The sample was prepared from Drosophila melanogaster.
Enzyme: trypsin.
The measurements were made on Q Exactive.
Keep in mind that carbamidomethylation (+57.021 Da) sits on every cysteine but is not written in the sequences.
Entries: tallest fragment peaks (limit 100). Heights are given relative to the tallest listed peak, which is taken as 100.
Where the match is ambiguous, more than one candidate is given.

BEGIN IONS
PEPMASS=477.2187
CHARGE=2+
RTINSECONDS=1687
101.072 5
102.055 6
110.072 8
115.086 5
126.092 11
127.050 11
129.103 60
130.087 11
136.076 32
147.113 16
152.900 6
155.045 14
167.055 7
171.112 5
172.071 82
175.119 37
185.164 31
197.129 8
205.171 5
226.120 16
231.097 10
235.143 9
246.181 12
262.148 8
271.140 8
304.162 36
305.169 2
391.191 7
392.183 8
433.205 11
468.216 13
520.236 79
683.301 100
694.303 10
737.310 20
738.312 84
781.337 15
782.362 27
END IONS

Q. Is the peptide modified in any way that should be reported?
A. Modifications to report: none.

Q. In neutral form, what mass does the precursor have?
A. 952.423 Da, which is the difference m/z − 1.00728 multiplied by 2.

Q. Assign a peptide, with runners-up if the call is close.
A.
- GNVYSEER 99%

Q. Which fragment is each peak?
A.
102.055,imm E
136.076,imm Y
155.045,b2-NH3
172.071,b2
175.119,y1
271.140,b3
304.162,y2
433.205,y3
468.216,precursor-H2O++
520.236,y4
683.301,y5
782.362,y6

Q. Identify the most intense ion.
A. The signal at m/z 683.301 is annotated y5: the last 5 residues (YSEER), charge 1+.

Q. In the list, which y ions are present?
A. y1, y2, y3, y4, y5 and y6.

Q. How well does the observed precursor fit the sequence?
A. The calculated m/z comes out at 477.2198, for an error of -2.3 ppm.

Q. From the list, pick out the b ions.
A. b2 and b3.